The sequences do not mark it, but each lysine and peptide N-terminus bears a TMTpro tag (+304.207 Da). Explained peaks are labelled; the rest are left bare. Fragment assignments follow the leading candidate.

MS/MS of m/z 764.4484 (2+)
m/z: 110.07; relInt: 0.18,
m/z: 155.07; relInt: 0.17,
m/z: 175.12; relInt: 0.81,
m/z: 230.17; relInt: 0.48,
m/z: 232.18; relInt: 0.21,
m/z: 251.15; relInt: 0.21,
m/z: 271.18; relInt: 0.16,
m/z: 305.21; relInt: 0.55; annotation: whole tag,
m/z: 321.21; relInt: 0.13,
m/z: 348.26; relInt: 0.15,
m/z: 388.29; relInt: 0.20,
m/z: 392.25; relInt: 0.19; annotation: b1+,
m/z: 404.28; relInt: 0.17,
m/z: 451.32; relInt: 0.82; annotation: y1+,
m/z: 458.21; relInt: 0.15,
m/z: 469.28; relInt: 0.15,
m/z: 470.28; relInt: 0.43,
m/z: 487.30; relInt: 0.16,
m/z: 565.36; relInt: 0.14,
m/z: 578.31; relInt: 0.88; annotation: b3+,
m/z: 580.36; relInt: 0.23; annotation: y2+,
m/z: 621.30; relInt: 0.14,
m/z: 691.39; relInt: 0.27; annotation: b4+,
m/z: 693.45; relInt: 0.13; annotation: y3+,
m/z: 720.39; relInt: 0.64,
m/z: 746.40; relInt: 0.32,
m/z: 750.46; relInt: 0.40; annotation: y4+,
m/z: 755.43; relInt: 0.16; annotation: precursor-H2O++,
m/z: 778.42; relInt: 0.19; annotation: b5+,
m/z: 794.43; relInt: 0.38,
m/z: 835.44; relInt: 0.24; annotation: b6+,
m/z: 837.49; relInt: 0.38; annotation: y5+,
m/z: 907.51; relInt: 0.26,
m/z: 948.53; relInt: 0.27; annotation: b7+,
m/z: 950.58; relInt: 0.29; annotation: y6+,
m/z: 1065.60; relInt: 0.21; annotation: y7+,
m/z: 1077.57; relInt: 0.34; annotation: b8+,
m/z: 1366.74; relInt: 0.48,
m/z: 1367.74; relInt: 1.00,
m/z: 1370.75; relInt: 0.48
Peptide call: SADLSGLEK
Certainty: firm
Monoisotopic mass: 1526.8801 Da; Explained intensity: 42%; Bonds covered: 8 of 8; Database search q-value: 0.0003; Taxon: Mus musculus; Neutral mass: 1526.882 Da; Residues whose order the peaks leave open: none

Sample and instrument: Sample species: Mus musculus. Sample details: strain: C57BL/6J; genotype: wild type; mixed in run: ages 6, 15, 24 and 30 months. The peptides result from digestion with trypsin. Acquisition instrument: Orbitrap Fusion Lumos.